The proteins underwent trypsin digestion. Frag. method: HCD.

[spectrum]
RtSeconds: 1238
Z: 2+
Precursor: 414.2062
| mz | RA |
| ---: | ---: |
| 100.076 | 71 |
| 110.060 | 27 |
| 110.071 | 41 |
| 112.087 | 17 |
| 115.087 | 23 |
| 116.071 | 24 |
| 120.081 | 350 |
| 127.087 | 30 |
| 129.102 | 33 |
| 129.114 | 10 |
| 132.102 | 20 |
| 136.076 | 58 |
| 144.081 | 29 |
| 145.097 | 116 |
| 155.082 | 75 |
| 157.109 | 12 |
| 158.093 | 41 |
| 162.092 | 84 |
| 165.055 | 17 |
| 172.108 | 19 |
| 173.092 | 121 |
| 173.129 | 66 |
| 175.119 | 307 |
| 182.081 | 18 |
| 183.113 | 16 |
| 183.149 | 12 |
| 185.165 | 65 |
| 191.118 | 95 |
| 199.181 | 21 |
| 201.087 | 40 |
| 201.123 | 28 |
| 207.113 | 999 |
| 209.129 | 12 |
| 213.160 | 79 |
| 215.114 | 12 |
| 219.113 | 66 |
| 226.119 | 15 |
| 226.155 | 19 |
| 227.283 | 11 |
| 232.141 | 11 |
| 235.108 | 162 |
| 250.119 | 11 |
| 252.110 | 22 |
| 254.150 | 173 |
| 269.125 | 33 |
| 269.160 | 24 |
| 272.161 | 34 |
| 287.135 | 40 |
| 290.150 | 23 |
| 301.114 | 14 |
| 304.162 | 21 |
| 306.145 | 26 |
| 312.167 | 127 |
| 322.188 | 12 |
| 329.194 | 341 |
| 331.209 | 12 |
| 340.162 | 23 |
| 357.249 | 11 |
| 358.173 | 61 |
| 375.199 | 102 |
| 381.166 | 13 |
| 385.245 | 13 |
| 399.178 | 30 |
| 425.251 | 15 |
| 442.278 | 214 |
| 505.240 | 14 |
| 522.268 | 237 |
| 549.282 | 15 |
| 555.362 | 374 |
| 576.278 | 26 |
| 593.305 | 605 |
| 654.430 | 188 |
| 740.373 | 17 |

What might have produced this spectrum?
SFAFAER 0.99

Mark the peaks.
m/z 175.119: y1
m/z 304.162: y2
m/z 375.199: y3
m/z 522.268: y4
m/z 593.305: y5
m/z 740.373: y6
m/z 235.108: b2
m/z 306.145: b3
m/z 157.109: y1-H2O
m/z 158.093: y1-NH3
m/z 287.135: y2-NH3
m/z 358.173: y3-NH3
m/z 505.240: y4-NH3
m/z 576.278: y5-NH3
m/z 207.113: a2
m/z 173.092: AE-CO internal
m/z 191.118: FA-CO internal
m/z 201.087: AE internal
m/z 219.113: FA internal
m/z 290.150: AFA internal
m/z 112.087: immonium R-NH3
m/z 120.081: immonium F
m/z 129.114: immonium R

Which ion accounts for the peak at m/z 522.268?
m/z 522.268 is due to y4, that is, the last 4 residues (FAER), charge 1+.

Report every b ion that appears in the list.
b2 and b3.